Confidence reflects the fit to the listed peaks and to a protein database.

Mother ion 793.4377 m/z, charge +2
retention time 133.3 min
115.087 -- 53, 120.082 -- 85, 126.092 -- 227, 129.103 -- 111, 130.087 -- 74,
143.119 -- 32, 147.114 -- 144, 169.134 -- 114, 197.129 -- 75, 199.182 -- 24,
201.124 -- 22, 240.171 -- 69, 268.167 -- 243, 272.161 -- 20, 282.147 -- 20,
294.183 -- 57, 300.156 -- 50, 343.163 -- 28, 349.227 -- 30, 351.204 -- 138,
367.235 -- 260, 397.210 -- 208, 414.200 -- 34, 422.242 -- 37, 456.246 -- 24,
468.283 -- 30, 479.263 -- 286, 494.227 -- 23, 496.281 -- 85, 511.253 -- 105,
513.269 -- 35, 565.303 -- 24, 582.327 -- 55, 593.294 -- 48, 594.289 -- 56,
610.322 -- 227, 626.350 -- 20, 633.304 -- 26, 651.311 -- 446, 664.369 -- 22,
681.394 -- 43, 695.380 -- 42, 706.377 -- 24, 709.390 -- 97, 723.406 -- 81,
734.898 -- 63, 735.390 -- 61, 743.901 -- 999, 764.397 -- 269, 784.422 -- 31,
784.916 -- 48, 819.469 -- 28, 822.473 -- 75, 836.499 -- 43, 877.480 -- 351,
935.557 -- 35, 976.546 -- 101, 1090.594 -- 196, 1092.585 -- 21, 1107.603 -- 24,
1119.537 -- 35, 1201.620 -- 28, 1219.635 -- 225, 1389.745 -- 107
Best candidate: VPK(ac)ENVLIGDGAGFK (0.95)
Modifications: acetylation on K3 | Elemental formula: C72H116N18O22 | Theoretical neutral mass: 1584.8512 Da | Matched intensity: 94% | Protein: Medium-chain specific acyl-CoA dehydrogenase, mitochondrial (ACADM, P11310) | Location: 257-271 | Precursor neutral mass: 1584.861 Da | Residues whose order the peaks leave open: none
Peak annotations:
mz,ion
147.114,y1
294.183,y2
351.204,y3
422.242,y4
479.263,y5
594.289,y6
651.311,y7
764.397,y8
877.480,y9
976.546,y10
1090.594,y11
1219.635,y12
1389.745,y13
695.380,y13(2+)
743.901,y14(2+)
197.129,b2
367.235,b3
496.281,b4
610.322,b5
709.390,b6
822.473,b7
935.557,b8
468.283,b8(2+)
1107.603,b10
129.103,y1-H2O
130.087,y1-NH3
633.304,y7-H2O
1201.620,y12-H2O
734.898,y14-H2O(2+)
735.390,y14-NH3(2+)
349.227,b3-H2O
593.294,b5-NH3
169.134,a2
582.327,a5
681.394,a6
784.916,precursor-NH3(2+)
240.171,int(PK(ac)-CO)
268.167,int(PK(ac))
272.161,int(K(ac)E-CO)
282.147,int(K(ac)E-H2O)
300.156,int(K(ac)E)
343.163,int(ENV)
397.210,int(PK(ac)E)
414.200,int(K(ac)EN)
456.246,int(ENVL)
511.253,int(PK(ac)EN)
513.269,int(K(ac)ENV)
723.406,int(PK(ac)ENVL)
120.082,imm. F
126.092,imm. K(ac)-NH3
143.119,imm. K(ac)

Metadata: The material is from Homo sapiens. Proteins were digested with trypsin. Fragmentation | HCD.